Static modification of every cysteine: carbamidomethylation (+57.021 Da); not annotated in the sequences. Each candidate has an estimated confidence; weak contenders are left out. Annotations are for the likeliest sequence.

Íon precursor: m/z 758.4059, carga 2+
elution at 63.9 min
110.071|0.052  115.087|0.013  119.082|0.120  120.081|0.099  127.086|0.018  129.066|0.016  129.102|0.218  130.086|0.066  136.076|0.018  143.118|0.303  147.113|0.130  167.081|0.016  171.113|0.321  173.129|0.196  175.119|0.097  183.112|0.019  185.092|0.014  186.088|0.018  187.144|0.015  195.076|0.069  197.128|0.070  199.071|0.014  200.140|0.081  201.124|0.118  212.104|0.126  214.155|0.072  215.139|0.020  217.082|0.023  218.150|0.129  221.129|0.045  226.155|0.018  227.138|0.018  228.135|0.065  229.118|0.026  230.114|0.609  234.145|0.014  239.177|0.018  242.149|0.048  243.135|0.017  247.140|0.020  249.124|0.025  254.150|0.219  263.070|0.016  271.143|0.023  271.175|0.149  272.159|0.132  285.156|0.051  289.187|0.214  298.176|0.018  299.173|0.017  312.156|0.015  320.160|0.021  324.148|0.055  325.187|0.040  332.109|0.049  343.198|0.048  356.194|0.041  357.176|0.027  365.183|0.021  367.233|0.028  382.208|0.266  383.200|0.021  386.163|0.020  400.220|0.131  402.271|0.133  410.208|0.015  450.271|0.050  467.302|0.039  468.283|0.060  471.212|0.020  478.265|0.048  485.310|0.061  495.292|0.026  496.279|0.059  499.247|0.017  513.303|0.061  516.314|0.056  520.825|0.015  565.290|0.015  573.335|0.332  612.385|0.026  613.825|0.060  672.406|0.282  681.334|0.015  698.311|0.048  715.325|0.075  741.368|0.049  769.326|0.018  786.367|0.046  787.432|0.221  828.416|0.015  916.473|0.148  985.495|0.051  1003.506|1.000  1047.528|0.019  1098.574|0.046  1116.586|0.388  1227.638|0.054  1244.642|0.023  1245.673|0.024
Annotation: 147.11 (y1), 218.15 (y2), 289.19 (y3), 402.27 (y4), 516.31 (y5), 573.34 (y6), 672.41 (y7), 787.43 (y8), 916.47 (y9), 1003.51 (y10), 1116.59 (y11), 1244.64 (y12), 171.11 (b2), 272.16 (b3), 400.22 (b4), 513.30 (b5), 129.10 (y1-H2O), 130.09 (y1-NH3), 200.14 (y2-H2O), 201.12 (y2-NH3), 271.18 (y3-H2O), 985.50 (y10-H2O), 1098.57 (y11-H2O), 613.83 (y12-H2O^2+), 254.15 (b3-H2O), 382.21 (b4-H2O), 495.29 (b5-H2O), 496.28 (b5-NH3), 143.12 (a2), 485.31 (a5), 187.14 (internal LT-CO), 197.13 (internal LT-H2O), 199.07 (internal SE-H2O), 212.10 (internal TQ-H2O), 214.16 (internal QI-CO), 215.14 (internal LT), 217.08 (internal SE), 228.14 (internal NL), 230.11 (internal TQ), 242.15 (internal QI), 271.14 (internal VGN), 285.16 (internal GNL), 299.17 (internal NLA), 325.19 (internal LTQ-H2O), 332.11 (internal SED), 343.20 (internal LTQ), 356.19 (internal GNLA)
Candidates:
#1 GLTQISEDVGNLAAK [confident]
PTMs: none
Bond coverage: 13 of 14
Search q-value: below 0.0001
Precursor neutral mass: 1514.797 Da
Stretches of unproven order: G1-L2

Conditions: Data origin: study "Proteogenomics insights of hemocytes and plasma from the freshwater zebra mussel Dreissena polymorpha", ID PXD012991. Sample organism: Dreissena polymorpha. Digestion enzyme: trypsin. MS used: Q Exactive.